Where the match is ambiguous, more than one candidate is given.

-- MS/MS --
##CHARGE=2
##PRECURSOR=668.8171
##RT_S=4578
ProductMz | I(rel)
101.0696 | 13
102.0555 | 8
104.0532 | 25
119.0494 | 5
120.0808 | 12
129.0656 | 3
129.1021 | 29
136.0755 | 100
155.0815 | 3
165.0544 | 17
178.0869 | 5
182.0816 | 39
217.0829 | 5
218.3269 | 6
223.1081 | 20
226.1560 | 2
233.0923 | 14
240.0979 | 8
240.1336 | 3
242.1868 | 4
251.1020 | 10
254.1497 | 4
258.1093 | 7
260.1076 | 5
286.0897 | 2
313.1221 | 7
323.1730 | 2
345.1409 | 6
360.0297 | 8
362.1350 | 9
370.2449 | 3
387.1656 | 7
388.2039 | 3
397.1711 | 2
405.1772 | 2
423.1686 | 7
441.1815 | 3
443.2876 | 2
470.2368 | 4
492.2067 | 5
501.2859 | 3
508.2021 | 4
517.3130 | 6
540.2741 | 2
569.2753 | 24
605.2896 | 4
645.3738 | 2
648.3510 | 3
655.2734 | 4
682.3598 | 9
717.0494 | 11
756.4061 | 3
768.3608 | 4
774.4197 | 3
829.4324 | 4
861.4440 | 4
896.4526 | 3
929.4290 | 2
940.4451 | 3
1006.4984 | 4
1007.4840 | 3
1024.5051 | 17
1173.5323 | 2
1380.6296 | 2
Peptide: YSEQFLKQMY
ID confidence: very strong, 99%
PTMs: none; Precursor mass error: +2.0 ppm; Bond coverage: 7 of 9; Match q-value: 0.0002; From protein: Intermembrane lipid transfer protein VPS13C (VPS13C, Q709C8); Protein positions: 3405-3414; Observed mass: 1335.620 Da; Order not shown by the fragments: Y1-S2, E3-Q4
Identified fragments:
101.0696 → immonium Q
102.0555 → immonium E
104.0532 → immonium M
120.0808 → immonium F
136.0755 → immonium Y
182.0816 → y1
217.0829 → internal SE
223.1081 → a2
233.0923 → b2-H2O
240.0979 → internal EQ-H2O
242.1868 → internal LK
251.1020 → b2
258.1093 → internal EQ
260.1076 → internal QM
313.1221 → y2
345.1409 → internal SEQ
362.1350 → b3-H2O
370.2449 → internal LKQ
387.1656 → internal EQF-H2O
388.2039 → internal KQM
405.1772 → internal EQF
423.1686 → y3-H2O
441.1815 → y3
492.2067 → internal SEQF
501.2859 → internal LKQM
508.2021 → b4
517.3130 → internal QFLK
569.2753 → y4
655.2734 → b5
682.3598 → y5
768.3608 → b6
829.4324 → y6
896.4526 → b7
1006.4984 → b8-H2O
1007.4840 → b8-NH3
1024.5051 → b8

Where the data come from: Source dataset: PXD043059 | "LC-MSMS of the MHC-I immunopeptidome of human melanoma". The sample comes from Homo sapiens. Experimental condition: extract: MHC class I immunoprecipitated peptides. Enzyme: none (no digestion step). MS instrument: orbitrap.